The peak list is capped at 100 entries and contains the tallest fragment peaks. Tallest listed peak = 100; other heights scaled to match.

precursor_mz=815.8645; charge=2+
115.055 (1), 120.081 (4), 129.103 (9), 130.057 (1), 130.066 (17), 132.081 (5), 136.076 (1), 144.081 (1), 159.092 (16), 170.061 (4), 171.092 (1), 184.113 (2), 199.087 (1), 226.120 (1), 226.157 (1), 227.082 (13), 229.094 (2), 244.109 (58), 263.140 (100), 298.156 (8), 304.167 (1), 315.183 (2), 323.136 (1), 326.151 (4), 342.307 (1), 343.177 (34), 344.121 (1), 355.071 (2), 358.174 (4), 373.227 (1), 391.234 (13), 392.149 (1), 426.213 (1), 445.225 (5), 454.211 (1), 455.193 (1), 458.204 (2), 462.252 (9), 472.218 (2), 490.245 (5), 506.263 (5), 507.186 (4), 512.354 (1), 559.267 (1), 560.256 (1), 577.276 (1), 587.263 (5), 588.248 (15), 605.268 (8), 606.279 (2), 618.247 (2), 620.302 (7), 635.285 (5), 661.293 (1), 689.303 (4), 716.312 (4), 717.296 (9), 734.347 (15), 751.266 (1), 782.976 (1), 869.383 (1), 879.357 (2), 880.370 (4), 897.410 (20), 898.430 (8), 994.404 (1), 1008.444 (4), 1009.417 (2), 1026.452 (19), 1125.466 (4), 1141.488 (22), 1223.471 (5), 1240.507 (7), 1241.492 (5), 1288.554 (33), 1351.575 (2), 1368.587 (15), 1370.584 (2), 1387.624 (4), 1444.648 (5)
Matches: {"WGVFDEYNNDKPF": "very strong"}
Calculated mass: 1629.7100 Da; Error: +2.7 ppm; Backbone bonds with an ion: 11 of 12; Protein match: Calcium-activated chloride channel regulator 2 (CLCA2, Q9UQC9); Position in protein: 171-183; Organism: Homo sapiens; Precursor neutral mass: 1629.714 Da
Fragment annotation:
imm F: 120.081
imm Y: 136.076
imm W: 159.092
internal-KP: 226.157
internal-NN: 229.094
b2: 244.109
y2: 263.140
internal-GVF: 304.167
a3: 315.183
b3: 343.177
internal-NND: 344.121
internal-NDK: 358.174
y3-H2O: 373.227
y3: 391.234
internal-FDE: 392.149
a4: 462.252
internal-NNDK: 472.218
b4: 490.245
y4: 506.263
internal-YNND: 507.186
a5: 577.276
b5-H2O: 587.263
b5: 605.268
y5: 620.302
b6-H2O: 716.312
y6: 734.347
b7-H2O: 879.357
y7: 897.410
b8-NH3: 994.404
y8-H2O: 1008.444
y8-NH3: 1009.417
y8: 1026.452
b9: 1125.466
y9: 1141.488
b10-NH3: 1223.471
b10: 1240.507
y10: 1288.554
b11-NH3: 1351.575
b11: 1368.587
y11-NH3: 1370.584
y11: 1387.624
y12: 1444.648

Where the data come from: Taxon: Homo sapiens. Method used for fragmentation: HCD.